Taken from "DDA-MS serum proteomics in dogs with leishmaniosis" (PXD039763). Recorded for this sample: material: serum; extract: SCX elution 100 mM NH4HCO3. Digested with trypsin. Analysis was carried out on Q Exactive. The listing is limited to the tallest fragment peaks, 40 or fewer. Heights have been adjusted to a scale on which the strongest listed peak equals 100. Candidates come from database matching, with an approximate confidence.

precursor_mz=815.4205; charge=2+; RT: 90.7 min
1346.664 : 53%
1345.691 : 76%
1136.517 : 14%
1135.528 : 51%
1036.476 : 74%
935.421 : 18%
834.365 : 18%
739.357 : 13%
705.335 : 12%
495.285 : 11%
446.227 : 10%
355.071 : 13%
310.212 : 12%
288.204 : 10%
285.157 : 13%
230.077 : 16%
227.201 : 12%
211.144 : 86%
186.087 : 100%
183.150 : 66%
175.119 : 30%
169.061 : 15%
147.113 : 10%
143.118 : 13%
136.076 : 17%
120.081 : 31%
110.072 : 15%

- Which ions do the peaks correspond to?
  169.061 [b2-NH3+] | 175.119 [y1+] | 183.150 [internal-PL-CO] | 186.087 [b2+] | 211.144 [internal-PL] | 285.157 [b3+] | 288.204 [y2+] | 310.212 [internal-VPL] | 495.285 [b5+] | 705.335 [y5+] | 834.365 [y6+] | 935.421 [y7+] | 1036.476 [y8+] | 1135.528 [y9+] | 1345.691 [y11+]

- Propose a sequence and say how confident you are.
  ANVPLVTTEEC[Carbamidomethyl]QIR
How sure: confident

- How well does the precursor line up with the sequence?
  Referenced to the computed m/z of 815.4169, the error is +4.4 ppm.

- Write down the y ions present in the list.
  y1, y2, y5, y6, y7, y8, y9 and y11.

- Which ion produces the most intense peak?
  The annotation at m/z 186.087 is b2+, which stands for the first 2 residues (AN), charge 1+.